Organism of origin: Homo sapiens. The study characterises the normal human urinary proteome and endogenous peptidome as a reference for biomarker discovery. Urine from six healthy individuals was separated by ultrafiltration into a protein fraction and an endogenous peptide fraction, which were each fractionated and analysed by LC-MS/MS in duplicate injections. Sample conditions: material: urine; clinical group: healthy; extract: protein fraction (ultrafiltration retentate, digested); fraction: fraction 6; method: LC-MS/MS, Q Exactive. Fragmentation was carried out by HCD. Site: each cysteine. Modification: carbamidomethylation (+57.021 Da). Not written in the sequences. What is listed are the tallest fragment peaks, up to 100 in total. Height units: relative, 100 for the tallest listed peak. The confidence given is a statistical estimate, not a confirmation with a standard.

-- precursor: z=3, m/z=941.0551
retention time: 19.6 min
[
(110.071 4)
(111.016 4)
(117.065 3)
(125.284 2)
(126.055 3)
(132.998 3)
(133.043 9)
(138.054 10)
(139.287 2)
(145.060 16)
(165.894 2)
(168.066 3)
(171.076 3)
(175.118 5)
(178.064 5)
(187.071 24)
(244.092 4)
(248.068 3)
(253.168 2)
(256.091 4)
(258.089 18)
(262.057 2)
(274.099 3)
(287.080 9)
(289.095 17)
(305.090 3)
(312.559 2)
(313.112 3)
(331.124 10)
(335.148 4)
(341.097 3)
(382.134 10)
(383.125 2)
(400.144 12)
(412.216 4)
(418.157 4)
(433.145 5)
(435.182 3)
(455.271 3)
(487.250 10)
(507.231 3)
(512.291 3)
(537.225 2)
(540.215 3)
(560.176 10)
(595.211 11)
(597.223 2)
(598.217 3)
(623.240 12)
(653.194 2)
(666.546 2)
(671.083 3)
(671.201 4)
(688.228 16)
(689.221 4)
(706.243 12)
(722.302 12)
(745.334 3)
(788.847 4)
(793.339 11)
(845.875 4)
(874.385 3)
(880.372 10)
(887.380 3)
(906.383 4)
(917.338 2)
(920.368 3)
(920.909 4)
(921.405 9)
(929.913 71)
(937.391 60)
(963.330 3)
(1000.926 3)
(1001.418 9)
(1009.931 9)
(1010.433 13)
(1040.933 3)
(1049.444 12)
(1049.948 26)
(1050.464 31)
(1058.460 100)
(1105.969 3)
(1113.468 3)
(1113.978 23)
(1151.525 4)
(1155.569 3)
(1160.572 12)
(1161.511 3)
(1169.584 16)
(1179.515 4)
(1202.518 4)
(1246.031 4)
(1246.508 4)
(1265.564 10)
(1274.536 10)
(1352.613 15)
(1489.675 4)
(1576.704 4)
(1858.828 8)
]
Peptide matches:
1. SGEGSCQPCPANSHSNTIGSAVCQCR: confident, 99%
Molecular formula: C107H173N39O43S4 | Precursor mass error: +0.1 ppm | Matched intensity: 80% | Protein match: Ephrin type-B receptor 4 (EPHB4, P54760) | Protein positions: 280-305 | Observed mass: 2820.143 Da
Matched peaks:
  110.071 Imm-H
  117.065 a2
  133.043 Imm-C(cam)
  145.060 b2
  175.118 y1
  187.071 internal GE
  244.092 internal GEG
  248.068 internal SC
  256.091 b3-H2O
  258.089 internal PC
  274.099 b3
  287.080 internal GSC-H2O
  289.095 internal CQ
  305.090 internal GSC
  313.112 b4-H2O
  331.124 b4
  335.148 y2
  400.144 b5-H2O
  418.157 b5
  507.231 internal PANSH
  560.176 b6-H2O
  623.240 y4
  688.228 b7-H2O
  689.221 b7-NH3
  706.243 b7
  722.302 y5
  745.334 y13++
  788.847 y14++
  793.339 y6
  845.875 y15++
  880.372 y7
  920.368 y8-NH3
  920.909 y17-H2O++
  921.405 y17-NH3++
  929.913 y17++
  937.391 y8
  963.330 b9
  1000.926 y18-H2O++
  1001.418 y18-NH3++
  1009.931 y18++
  1010.433 y18++ iso1
  1049.444 y19-H2O++
  1049.948 y19-NH3++
  1050.464 y9
  1058.460 y19++
  1113.468 y20-H2O++
  1113.978 y20-NH3++
  1151.525 y10
  1202.518 y21++
  1246.031 y22++
  1265.564 y11
  1274.536 y23++
  1352.613 y12
  1489.675 y13
  1576.704 y14
  1858.828 y17